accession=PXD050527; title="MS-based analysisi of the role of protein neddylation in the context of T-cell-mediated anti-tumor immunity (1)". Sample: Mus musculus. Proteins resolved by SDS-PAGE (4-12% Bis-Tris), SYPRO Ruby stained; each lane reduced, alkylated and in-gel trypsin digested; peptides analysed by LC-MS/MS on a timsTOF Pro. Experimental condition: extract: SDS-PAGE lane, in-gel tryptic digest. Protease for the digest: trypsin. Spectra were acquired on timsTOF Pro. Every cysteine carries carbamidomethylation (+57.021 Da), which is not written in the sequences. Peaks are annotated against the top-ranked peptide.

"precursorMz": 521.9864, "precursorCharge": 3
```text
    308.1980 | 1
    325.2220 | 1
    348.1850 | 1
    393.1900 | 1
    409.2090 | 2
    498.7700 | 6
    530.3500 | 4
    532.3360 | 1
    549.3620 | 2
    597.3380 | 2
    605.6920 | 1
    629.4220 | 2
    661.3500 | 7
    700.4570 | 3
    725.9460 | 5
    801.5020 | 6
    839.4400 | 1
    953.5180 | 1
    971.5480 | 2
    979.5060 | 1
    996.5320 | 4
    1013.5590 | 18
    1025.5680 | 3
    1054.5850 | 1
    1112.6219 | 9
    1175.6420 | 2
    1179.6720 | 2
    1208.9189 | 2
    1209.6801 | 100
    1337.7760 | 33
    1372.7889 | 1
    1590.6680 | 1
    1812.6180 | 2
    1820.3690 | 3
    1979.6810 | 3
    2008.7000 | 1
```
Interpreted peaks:
  1209.68 y11
  1337.78 y12
  1013.56 y9
  1112.62 y10
  498.77 y9-NH3++
  996.53 y9-NH3
  1372.79 b13-NH3
  325.22 int KPV
Best hit: LIKPVPVRPSSSQR
Chance of being right: 90%
Alternative assignments: none
Modified residues: none
Backbone bonds with an ion: 4 of 13
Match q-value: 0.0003
Species: Mus musculus
Neutral mass: 1562.937 Da
Order not shown by the fragments: P6-R14